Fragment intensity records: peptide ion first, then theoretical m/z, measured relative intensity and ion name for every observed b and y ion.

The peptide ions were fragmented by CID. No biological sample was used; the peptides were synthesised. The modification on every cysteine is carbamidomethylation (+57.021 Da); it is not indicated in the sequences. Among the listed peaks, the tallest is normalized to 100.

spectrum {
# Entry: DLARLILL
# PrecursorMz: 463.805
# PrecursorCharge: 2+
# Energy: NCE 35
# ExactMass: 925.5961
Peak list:
132.102 (Intensität 3) "y1"
228.632 (Intensität 1) "b4^2+"
229.118 (Intensität 9) "b2"
245.186 (Intensität 62) "y2"
300.155 (Intensität 3) "b3"
314.231 (Intensität 5) "y5^2+"
341.716 (Intensität 14) "b6^2+"
349.750 (Intensität 12) "y6^2+"
358.270 (Intensität 8) "y3"
398.258 (Intensität 100) "b7^2+"
406.292 (Intensität 14) "y7^2+"
471.354 (Intensität 3) "y4"
569.341 (Intensität 11) "b5"
627.455 (Intensität 4) "y5"
682.425 (Intensität 84) "b6"
698.492 (Intensität 18) "y6"
795.509 (Intensität 62) "b7"
811.576 (Intensität 6) "y7"
}

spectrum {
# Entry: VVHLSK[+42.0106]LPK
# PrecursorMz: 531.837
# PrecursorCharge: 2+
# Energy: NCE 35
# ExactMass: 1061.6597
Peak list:
199.144 (Intensität 1) "b2"
244.166 (Intensität 6) "y2"
336.203 (Intensität 14) "b3"
357.250 (Intensität 2) "y3"
432.769 (Intensität 100) "y7^2+"
449.287 (Intensität 12) "b4"
482.303 (Intensität 7) "y8^2+"
527.355 (Intensität 1) "y4"
614.387 (Intensität 18) "y5"
706.425 (Intensität 3) "b6"
727.471 (Intensität 21) "y6"
819.509 (Intensität 10) "b7"
864.530 (Intensität 10) "y7"
916.561 (Intensität 2) "b8"
}

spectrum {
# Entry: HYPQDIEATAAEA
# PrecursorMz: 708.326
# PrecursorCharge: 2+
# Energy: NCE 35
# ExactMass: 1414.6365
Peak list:
219.098 (Intensität 1) "y2"
290.135 (Intensität 2) "y3"
361.172 (Intensität 3) "y4"
462.219 (Intensität 3) "y5"
528.243 (Intensität 2) "b9^2+"
533.257 (Intensität 3) "y6"
563.762 (Intensität 9) "b10^2+"
599.280 (Intensität 41) "b11^2+"
641.268 (Intensität 3) "b5"
662.299 (Intensität 7) "y7"
663.802 (Intensität 100) "b12^2+"
754.352 (Intensität 9) "b6"
883.394 (Intensität 6) "b7"
954.432 (Intensität 7) "b8"
1055.479 (Intensität 10) "b9"
1126.516 (Intensität 12) "b10"
1197.553 (Intensität 13) "b11"
}

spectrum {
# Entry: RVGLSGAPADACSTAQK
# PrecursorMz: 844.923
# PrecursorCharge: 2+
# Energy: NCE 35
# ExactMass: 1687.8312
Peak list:
275.171 (Intensität 3) "y2"
313.198 (Intensität 1) "b3"
346.208 (Intensität 7) "y3"
405.235 (Intensität 1) "b9^2+"
426.282 (Intensität 4) "b4"
447.256 (Intensität 5) "y4"
462.749 (Intensität 1) "b10^2+"
498.267 (Intensität 7) "b11^2+"
513.314 (Intensität 4) "b5"
524.740 (Intensität 5) "y10^2+"
534.288 (Intensität 7) "y5"
560.259 (Intensität 2) "y11^2+"
570.336 (Intensität 8) "b6"
578.282 (Intensität 6) "b12^2+"
588.769 (Intensität 2) "y12^2+"
621.798 (Intensität 4) "b13^2+"
632.285 (Intensität 1) "y13^2+"
641.373 (Intensität 51) "b7"
672.322 (Intensität 5) "b14^2+"
688.827 (Intensität 1) "y14^2+"
694.319 (Intensität 10) "y6"
707.841 (Intensität 3) "b15^2+"
717.338 (Intensität 11) "y15^2+"
738.426 (Intensität 5) "b8"
765.356 (Intensität 72) "y7"
766.872 (Intensität 13) "y16^2+"
771.870 (Intensität 3) "b16^2+"
809.463 (Intensität 15) "b9"
880.383 (Intensität 12) "y8"
924.490 (Intensität 100) "b10"
951.420 (Intensität 3) "y9"
995.527 (Intensität 23) "b11"
1048.473 (Intensität 47) "y10"
1119.510 (Intensität 5) "y11"
1155.557 (Intensität 19) "b12"
1176.531 (Intensität 3) "y12"
1242.590 (Intensität 11) "b13"
1263.563 (Intensität 4) "y13"
1343.637 (Intensität 13) "b14"
1376.647 (Intensität 2) "y14"
1414.674 (Intensität 32) "b15"
1433.669 (Intensität 2) "y15"
1532.737 (Intensität 2) "y16"
1542.733 (Intensität 17) "b16"
}

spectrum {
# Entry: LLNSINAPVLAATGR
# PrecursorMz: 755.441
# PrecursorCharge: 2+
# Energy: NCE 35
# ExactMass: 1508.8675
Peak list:
333.188 (Intensität 3) "y3"
341.218 (Intensität 3) "b3"
404.225 (Intensität 7) "y4"
428.250 (Intensität 6) "b4"
475.262 (Intensität 7) "y5"
541.334 (Intensität 7) "b5"
541.819 (Intensität 3) "y11^2+"
588.346 (Intensität 7) "y6"
642.357 (Intensität 10) "y13^2+"
655.377 (Intensität 4) "b6"
687.415 (Intensität 1) "y7"
698.899 (Intensität 4) "y14^2+"
726.414 (Intensität 8) "b7"
784.468 (Intensität 66) "y8"
855.505 (Intensität 26) "y9"
922.536 (Intensität 2) "b9"
969.548 (Intensität 100) "y10"
1035.620 (Intensität 3) "b10"
1082.632 (Intensität 15) "y11"
1106.657 (Intensität 3) "b11"
1169.664 (Intensität 8) "y12"
1177.694 (Intensität 2) "b12"
1283.707 (Intensität 4) "y13"
}